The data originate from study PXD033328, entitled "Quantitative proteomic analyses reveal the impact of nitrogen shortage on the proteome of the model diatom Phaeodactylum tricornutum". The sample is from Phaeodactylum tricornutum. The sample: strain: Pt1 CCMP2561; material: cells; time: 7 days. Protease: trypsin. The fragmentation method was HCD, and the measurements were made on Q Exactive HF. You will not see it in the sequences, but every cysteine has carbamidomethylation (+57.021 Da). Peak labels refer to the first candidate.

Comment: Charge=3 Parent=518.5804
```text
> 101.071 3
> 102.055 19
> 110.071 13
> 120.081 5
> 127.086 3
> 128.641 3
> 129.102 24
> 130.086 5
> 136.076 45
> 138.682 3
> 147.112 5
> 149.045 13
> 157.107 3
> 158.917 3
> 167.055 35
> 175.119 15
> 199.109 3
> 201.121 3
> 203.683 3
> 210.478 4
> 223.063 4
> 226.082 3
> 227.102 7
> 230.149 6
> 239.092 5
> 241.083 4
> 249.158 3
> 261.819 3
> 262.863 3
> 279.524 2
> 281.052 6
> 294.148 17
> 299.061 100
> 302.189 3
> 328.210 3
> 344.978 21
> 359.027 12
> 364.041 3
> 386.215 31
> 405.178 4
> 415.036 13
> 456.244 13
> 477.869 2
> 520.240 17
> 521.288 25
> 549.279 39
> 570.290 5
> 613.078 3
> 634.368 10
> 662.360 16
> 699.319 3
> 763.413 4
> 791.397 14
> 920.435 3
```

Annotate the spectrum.
y1+ at 147.112, y2+ at 294.148, y4+ at 520.240, y11++ at 699.319, b3+ at 386.215, b4+ at 549.279, b5+ at 662.360, b6+ at 791.397, b7+ at 920.435, y1-H2O+ at 129.102, y1-NH3+ at 130.086, y2-CH4SO+ at 230.149, y3-H2O+ at 405.178, y4-CH4SO+ at 456.244, y5-CH4SO+ at 570.290, a5+ at 634.368, a6+ at 763.413, immonium Q at 101.071, immonium E at 102.055, immonium Y at 136.076

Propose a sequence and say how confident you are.
RTQYLEENPEM[+15.9949]K
Conf.: very high
Other contenders: -

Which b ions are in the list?
b3, b4, b5, b6 and b7.

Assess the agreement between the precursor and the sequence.
m/z (calc) = 518.5803; error = +0.1 ppm.